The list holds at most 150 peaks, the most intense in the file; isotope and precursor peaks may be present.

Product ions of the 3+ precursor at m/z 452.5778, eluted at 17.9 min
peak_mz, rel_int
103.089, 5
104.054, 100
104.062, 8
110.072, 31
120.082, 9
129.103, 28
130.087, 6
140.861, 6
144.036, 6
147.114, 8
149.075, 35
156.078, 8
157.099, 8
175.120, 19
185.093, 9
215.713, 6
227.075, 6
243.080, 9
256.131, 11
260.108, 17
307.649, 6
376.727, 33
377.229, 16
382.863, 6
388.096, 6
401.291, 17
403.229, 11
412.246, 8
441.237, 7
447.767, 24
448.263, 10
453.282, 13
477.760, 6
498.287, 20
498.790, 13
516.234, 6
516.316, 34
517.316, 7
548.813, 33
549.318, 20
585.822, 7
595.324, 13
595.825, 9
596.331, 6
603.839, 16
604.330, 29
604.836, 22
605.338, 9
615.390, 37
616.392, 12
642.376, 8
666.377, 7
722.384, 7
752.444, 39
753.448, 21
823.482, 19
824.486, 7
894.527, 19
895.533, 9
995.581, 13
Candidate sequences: {"MQTTAAHVDILR": "very high"}
Formula: C57H98N18O18S
Share of listed intensity explained: 69%
Cleavages seen: 9 of 11
Protein: Uncharacterized protein (C3Y92_18525, A0A4P6HPT8)
Location: 1-12
Order taken from the database: M1-Q2
Annotation: {"175.120": "y1", "401.291": "y3", "516.316": "y4", "615.390": "y5", "752.444": "y6", "376.727": "y6^2", "823.482": "y7", "412.246": "y7^2", "894.527": "y8", "447.767": "y8^2", "995.581": "y9", "498.287": "y9^2", "548.813": "y10^2", "260.108": "b2", "603.839": "y11-H2O^2", "604.330": "y11-NH3^2", "243.080": "b2-NH3", "104.054": "imm. M", "110.072": "imm. H", "377.229": "y6^2 isotope", "498.790": "y9^2 isotope", "517.316": "y4 isotope", "549.318": "y10^2 isotope", "604.836": "y11-NH3^2 isotope", "605.338": "y11-NH3^2 2nd isotope", "616.392": "y5 isotope", "753.448": "y6 isotope", "824.486": "y7 isotope", "895.533": "y8 isotope"}

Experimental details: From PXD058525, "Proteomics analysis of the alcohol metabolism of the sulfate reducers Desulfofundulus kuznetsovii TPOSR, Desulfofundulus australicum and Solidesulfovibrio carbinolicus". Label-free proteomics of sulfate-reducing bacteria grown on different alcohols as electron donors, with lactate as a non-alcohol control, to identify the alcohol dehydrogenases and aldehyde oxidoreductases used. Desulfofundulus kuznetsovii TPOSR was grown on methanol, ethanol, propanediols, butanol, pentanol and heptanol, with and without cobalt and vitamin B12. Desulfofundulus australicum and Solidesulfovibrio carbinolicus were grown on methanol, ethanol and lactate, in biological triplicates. The sample: material: cells; genotype: wild type; treatment: electron donor: ethanol; dose: 20 mM; medium: sulfate basal medium with cobalt and vitamin B12; time: mid-exponential phase. The digesting enzyme was trypsin. Tandem mass spectra were obtained on Orbitrap Exploris 480 by means of HCD fragmentation.